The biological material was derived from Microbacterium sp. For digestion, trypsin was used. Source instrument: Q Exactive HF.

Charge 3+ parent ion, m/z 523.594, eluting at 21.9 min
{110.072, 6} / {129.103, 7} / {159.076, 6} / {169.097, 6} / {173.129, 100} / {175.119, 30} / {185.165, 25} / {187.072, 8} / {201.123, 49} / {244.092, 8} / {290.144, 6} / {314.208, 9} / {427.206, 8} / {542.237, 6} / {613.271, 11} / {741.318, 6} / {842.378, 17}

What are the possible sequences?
{"SLLVGEGATQADHDR": "near certain"}

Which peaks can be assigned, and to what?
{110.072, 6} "immonium H" / {129.103, 7} "?" / {159.076, 6} "internal-GE-CO" / {169.097, 6} "?" / {173.129, 100} "a2+" / {175.119, 30} "y1+" / {185.165, 25} "?" / {187.072, 8} "internal-GE" / {201.123, 49} "b2+" / {244.092, 8} "internal-GEG" / {290.144, 6} "y2+" / {314.208, 9} "b3+" / {427.206, 8} "y3+" / {542.237, 6} "y4+" / {613.271, 11} "y5+" / {741.318, 6} "?" / {842.378, 17} "y7+"

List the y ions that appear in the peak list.
y1, y2, y3, y4, y5 and y7.